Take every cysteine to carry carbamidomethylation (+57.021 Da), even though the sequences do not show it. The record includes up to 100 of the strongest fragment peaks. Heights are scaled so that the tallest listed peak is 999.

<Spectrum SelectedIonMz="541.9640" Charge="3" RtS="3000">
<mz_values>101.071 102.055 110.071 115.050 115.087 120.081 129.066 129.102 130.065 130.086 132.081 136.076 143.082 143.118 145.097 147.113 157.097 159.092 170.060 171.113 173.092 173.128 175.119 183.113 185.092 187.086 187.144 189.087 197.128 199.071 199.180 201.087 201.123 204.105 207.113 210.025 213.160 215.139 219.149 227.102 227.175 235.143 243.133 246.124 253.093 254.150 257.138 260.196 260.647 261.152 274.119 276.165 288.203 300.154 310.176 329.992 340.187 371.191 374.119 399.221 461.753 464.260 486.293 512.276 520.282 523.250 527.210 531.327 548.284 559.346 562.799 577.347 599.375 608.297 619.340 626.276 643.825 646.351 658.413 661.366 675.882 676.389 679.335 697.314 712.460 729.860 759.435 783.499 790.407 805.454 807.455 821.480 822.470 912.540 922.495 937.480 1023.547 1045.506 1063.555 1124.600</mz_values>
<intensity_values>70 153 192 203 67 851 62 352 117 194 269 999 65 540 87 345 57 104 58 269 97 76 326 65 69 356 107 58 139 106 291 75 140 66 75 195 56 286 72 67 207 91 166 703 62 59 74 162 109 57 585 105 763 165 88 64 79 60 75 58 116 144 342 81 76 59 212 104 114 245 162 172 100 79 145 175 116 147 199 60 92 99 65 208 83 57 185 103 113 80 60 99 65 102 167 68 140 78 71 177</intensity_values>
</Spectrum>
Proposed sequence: SWLLTTYLDKDLR (75%); else SWLITTYLDKDLR (25%)
Mass alone cannot separate the I and L versions.
Precursor neutral mass: 1622.870 Da
Ions assigned for the leading candidate: 136.08: Y immonium, 159.09: W immonium, 175.12: y1, 246.12: a2, 274.12: b2, 288.20: y2, 461.75: y7++, 512.28: y8++, 531.33: y4, 562.80: y9++, 619.34: y10++, 646.35: y5, 675.88: y11++, 676.39: y11++ 13C, 759.44: y6, 922.50: y7, 1023.55: y8, 1124.60: y9

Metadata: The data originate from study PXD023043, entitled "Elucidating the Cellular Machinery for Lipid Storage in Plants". The sample is from Nicotiana benthamiana. Sample details: material: leaf GFP affinity capture eluate; extract: GFP-Trap pull-down, in-gel trypsin digest. The peptides come from proteins digested with trypsin. Which instrument? Q Exactive.